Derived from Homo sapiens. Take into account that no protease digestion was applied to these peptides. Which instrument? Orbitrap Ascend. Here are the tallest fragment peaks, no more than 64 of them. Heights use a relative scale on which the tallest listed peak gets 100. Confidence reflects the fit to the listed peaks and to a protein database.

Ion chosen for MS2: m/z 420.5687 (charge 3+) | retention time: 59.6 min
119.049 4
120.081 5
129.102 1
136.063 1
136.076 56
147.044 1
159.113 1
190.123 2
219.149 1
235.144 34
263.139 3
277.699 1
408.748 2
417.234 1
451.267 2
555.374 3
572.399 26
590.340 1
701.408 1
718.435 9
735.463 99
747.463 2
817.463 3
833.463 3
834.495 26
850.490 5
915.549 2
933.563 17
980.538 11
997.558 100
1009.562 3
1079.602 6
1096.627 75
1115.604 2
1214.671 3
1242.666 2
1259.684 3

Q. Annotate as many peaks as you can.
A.
* 451.267 = y3
* 735.463 = y5
* 850.490 = y6
* 997.558 = y7
* 1096.627 = y8
* 263.139 = b2
* 590.340 = y4-NH3
* 718.435 = y5-NH3
* 833.463 = y6-NH3
* 417.234 = y6-NH3 2+
* 980.538 = y7-NH3
* 1079.602 = y8-NH3
* 235.144 = a2
* 1259.684 = precursor
* 120.081 = immonium F
* 136.076 = immonium Y

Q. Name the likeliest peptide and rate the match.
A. YVFDKRLRY
Certainty: high
Alternative assignments: none

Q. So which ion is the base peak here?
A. m/z: 997.558 | Ion: y7 | Description: the last 7 residues (FDKRLRY), charge 1+

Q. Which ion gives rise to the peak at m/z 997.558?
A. The ion at m/z 997.558 is y7, corresponding to the last 7 residues (FDKRLRY), charge 1+.

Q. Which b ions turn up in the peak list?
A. b2.